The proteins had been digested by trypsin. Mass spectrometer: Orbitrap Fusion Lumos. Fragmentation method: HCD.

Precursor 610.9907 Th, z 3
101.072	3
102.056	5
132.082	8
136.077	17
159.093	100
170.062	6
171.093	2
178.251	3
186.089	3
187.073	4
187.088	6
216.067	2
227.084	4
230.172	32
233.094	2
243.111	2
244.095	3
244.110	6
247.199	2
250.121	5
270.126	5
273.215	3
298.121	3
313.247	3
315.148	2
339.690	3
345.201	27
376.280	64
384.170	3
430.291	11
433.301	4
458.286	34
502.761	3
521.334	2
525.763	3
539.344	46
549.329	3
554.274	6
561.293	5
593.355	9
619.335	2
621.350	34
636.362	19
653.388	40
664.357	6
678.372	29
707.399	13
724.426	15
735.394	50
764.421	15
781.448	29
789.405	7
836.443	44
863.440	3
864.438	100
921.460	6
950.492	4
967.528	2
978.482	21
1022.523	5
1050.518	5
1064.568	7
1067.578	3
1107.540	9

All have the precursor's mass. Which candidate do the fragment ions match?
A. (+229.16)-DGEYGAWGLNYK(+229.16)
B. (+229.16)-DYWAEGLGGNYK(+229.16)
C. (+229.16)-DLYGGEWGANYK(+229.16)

Answer: C
Match counts for b and y ions: 4 for A, 4 for B and 14 for C.

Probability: 99%
Assignments:
- 102.056: imm. E
- 136.077: imm. Y
- 159.093: imm. W
- 186.089: int(AN)
- 187.073: int(GE)
- 230.172: whole tag
- 243.111: int(GAN)
- 244.095: int(GGE)
- 244.110: int(WG)
- 315.148: int(WGA)
- 345.201: b1
- 376.280: y1
- 430.291: a2
- 458.286: b2
- 521.334: y2-H2O
- 539.344: y2
- 593.355: a3
- 621.350: b3
- 636.362: y3-NH3
- 653.388: y3
- 678.372: b4
- 707.399: y4-NH3
- 724.426: y4
- 735.394: b5
- 764.421: y5-NH3
- 781.448: y5
- 836.443: a6
- 864.438: b6
- 967.528: y6
- 1022.523: a7
- 1050.518: b7
- 1107.540: b8